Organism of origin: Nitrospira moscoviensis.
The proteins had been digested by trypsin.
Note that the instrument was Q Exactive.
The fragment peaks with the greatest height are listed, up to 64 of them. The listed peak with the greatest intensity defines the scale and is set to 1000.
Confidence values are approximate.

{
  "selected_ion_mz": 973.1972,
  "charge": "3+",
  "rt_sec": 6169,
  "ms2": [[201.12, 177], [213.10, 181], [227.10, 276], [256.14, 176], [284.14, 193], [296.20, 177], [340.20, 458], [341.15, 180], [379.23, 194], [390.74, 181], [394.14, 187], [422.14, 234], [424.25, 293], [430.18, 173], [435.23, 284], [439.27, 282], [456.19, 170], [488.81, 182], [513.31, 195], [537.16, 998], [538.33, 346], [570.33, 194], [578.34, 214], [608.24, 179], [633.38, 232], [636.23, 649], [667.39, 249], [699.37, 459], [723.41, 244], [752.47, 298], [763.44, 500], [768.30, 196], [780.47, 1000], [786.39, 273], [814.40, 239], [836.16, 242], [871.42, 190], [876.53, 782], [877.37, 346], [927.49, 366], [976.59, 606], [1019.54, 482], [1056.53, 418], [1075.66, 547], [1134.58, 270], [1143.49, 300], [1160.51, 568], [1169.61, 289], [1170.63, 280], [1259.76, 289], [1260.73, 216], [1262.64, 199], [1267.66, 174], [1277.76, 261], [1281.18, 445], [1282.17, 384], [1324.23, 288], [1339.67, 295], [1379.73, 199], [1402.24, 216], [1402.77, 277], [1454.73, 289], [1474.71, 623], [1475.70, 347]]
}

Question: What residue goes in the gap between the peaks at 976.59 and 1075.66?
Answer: Gap of 99.07 observed, consistent with residue mass 99.07 for valine (V).

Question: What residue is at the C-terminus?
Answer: Proline, written P.

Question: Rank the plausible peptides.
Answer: RGVPVSALPVVTTWADVIELDEGRLQP
Confidence: confident

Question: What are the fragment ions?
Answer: internal VT 201.12 | y2-NH3 227.10 | internal VPV 296.20 | b8 2+ 390.74 | b9 2+ 439.27 | b10 2+ 488.81 | y4 513.31 | b11 2+ 538.33 | y5 570.33 | b6-H2O 578.34 | b7 667.39 | y6 699.37 | b14-H2O 2+ 723.41 | a8 752.47 | b8-NH3 763.44 | b8 780.47 | y7 814.40 | y8 927.49 | b10 976.59 | y9 1056.53 | b11 1075.66 | y10 1169.61 | b13-H2O 1259.76 | b13-NH3 1260.73 | b13 1277.76 | b24 2+ 1281.18 | y13 1454.73

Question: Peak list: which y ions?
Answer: y4, y5, y6, y7, y8, y9, y10 and y13.

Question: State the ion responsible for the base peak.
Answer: m/z 780.47 is labelled b8, which refers to the first 8 residues (RGVPVSAL), charge 1+.

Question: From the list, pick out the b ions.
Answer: b7, b8, b9, b10, b11, b13 and b24.